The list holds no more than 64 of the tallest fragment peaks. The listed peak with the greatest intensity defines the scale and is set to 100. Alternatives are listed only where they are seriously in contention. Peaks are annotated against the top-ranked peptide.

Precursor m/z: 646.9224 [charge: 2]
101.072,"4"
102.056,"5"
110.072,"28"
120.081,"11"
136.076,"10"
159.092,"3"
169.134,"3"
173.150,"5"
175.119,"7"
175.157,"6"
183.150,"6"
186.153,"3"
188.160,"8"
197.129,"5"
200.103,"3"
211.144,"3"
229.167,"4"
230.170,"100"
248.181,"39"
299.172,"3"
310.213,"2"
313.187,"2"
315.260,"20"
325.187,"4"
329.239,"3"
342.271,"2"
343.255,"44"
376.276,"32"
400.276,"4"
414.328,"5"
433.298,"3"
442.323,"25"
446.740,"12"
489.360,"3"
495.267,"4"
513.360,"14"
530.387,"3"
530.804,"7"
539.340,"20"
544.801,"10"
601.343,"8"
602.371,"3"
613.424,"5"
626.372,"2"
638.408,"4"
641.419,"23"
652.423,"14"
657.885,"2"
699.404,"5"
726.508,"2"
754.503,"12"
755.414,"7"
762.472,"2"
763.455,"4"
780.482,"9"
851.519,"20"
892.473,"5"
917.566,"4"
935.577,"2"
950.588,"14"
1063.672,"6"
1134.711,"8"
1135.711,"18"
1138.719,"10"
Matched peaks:
376.276 → y1 +K(+229.16)
539.340 → y2 +Y
652.423 → y3 +L
780.482 → y4 +Q
851.519 → y5 +A
950.588 → y6 +V
343.255 → b1 +(+229.16)-L
442.323 → b2 +V
513.360 → b3 +A
641.419 → b4 +Q
754.503 → b5 +L
917.566 → b6 +Y
762.472 → y4-18
763.455 → y4-17
315.260 → a1
414.328 → a2
613.424 → a4
726.508 → a5
638.408 → p-17(2+)
200.103 → internal-AQ
299.172 → internal-VAQ
313.187 → internal-AQL
101.072 → imm. Q
136.076 → imm. Y
230.170 → tag ion
Match: (+229.16)-LVAQLYK(+229.16)
P(correct): 99%
Elemental formula: C56[13C]8H107N11[15N]2O14; Theoretical neutral mass: 1291.8270 Da; Precursor error: +2.5 ppm; Backbone bonds with an ion: 6 of 6; Source protein: Citrate synthase, mitochondrial (CS, O75390); Residues: 376-382; Species: Homo sapiens; Neutral mass: 1291.830 Da; Order not fixed by the main ion series: none

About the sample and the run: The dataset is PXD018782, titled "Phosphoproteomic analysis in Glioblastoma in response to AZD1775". In terms of species, the sample is from Homo sapiens. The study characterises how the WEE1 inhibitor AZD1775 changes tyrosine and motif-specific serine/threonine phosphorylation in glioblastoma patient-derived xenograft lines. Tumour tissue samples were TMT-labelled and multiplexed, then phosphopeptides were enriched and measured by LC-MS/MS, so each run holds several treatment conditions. Enzymatic digestion was performed using trypsin. The data were collected using HCD fragmentation.